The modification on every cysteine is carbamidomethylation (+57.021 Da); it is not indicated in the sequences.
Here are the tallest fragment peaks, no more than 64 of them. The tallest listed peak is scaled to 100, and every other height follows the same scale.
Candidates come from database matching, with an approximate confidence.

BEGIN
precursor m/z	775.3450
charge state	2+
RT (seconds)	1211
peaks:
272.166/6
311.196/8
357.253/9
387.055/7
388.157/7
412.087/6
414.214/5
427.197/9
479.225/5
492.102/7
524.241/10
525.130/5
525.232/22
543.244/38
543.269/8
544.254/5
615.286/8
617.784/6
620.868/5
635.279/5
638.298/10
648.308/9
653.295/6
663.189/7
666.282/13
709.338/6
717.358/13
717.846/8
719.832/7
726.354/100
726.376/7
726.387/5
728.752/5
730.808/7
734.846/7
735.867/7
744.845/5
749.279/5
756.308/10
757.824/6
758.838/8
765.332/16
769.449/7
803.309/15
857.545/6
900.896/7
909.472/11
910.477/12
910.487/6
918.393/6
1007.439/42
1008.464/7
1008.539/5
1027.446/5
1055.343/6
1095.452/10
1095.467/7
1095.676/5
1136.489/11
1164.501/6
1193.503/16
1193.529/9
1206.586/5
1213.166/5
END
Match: EQVDASNCLGEAEK [60%]; alternatively anything else [40%]
Neutral mass: 1548.675 Da
Marked peaks: 1007.439 [y9] | 543.244 [b5] | 525.232 [b5-H2O] | 1193.503 [y11]

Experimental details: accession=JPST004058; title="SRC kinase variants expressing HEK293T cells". Sample origin: Homo sapiens. Enzyme used for proteolysis: trypsin.